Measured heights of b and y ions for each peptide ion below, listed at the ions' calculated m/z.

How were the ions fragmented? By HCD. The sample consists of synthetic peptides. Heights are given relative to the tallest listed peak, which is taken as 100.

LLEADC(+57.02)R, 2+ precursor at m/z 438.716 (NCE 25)
763.34 17 <y6> / 650.26 100 <y5> / 542.28 1 <b5> / 521.21 21 <y4>
450.18 6 <y3> / 427.26 1 <b4> / 382.17 5 <y6^2> / 356.22 3 <b3>
335.15 20 <y2> / 325.63 1 <y5^2> / 261.11 1 <y4^2> / 227.18 28 <b2>
175.12 1 <y1>

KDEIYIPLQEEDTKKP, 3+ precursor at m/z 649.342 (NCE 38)
974.48 5 <y8> / 859.46 13 <b7> / 846.42 6 <y7> / 762.40 92 <b6>
717.38 14 <y6> / 649.32 100 <b5> / 588.34 4 <y5> / 486.26 41 <b4>
373.17 27 <b3> / 372.26 6 <y3> / 244.17 26 <y2> / 244.13 48 <b2>
116.07 85 <y1>

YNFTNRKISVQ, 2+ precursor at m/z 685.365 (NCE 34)
1223.65 4 <b10> / 1206.66 12 <y10> / 1124.58 7 <b9> / 1092.62 34 <y9>
1037.55 15 <b8> / 945.55 32 <y8> / 924.47 26 <b7> / 844.50 15 <y7>
796.37 10 <b6> / 730.46 2 <y6> / 612.33 10 <b10^2> / 603.83 18 <y10^2>
562.80 17 <b9^2> / 546.81 10 <y9^2> / 526.23 2 <b4> / 519.28 25 <b8^2>
473.28 3 <y8^2> / 462.74 4 <b7^2> / 425.18 9 <b3> / 333.18 4 <y3>
278.11 100 <b2> / 246.14 8 <y2> / 147.08 42 <y1>

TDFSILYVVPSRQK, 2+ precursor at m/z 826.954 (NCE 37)
1436.83 1 <y12> / 1289.76 13 <y11> / 1202.73 14 <y10> / 1089.64 83 <y9>
976.56 100 <y8> / 813.49 58 <y7> / 714.43 53 <y6> / 677.35 3 <b6>
615.36 80 <y5> / 564.27 7 <b5> / 451.18 22 <b4> / 431.27 3 <y3>
364.15 24 <b3> / 275.17 4 <y2> / 217.08 40 <b2> / 147.11 1 <y1>